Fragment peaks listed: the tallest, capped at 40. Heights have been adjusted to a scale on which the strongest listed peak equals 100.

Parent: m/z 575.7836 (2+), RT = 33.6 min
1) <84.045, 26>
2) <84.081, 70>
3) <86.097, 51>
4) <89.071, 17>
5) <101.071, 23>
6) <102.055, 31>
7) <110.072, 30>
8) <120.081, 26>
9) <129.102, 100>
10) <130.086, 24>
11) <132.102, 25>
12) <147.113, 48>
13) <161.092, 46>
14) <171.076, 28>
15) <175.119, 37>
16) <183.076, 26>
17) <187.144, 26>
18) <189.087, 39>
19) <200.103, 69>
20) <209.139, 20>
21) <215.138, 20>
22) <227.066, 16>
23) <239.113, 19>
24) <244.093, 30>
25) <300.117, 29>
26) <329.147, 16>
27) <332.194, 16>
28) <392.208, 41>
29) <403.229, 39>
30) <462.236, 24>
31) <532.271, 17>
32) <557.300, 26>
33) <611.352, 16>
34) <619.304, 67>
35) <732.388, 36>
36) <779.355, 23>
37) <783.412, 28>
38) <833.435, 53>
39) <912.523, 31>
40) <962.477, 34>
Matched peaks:
immonium E-H2O: 84.05
immonium K-NH3: 84.08
immonium L/I: 86.10
immonium Q: 101.07
immonium E: 102.06
y1-H2O: 129.10
y1-NH3: 130.09
y1: 147.11
a2: 161.09
b2-H2O: 171.08
b2: 189.09
b3-H2O: 300.12
y3: 332.19
y4: 403.23
y7: 732.39
y8: 833.44
y9: 962.48
Putative IDs:
* TSETLSQ(+0.98)AGQK | 0.99
Modifications: deamidation on Q7
Chemical formula: C46H79N13O21
Calculated mass: 1149.5513 Da
Error: +1.1 ppm
Bond coverage: 6 of 10

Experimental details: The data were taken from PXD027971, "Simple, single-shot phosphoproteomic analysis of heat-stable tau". The study covers Macaca mulatta and Rattus norvegicus. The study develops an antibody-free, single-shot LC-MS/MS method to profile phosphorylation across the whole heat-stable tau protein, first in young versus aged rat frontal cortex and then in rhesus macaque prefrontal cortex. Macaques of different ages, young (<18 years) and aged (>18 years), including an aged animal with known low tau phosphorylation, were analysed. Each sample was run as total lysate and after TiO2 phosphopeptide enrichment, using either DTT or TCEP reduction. Sample conditions: material: dorsolateral prefrontal cortex; time: 25.3 years of age; age group: aged; extract: heat-stable fraction, total lysate (unenriched). Digestion of the proteins employed trypsin. Acquired on Q Exactive.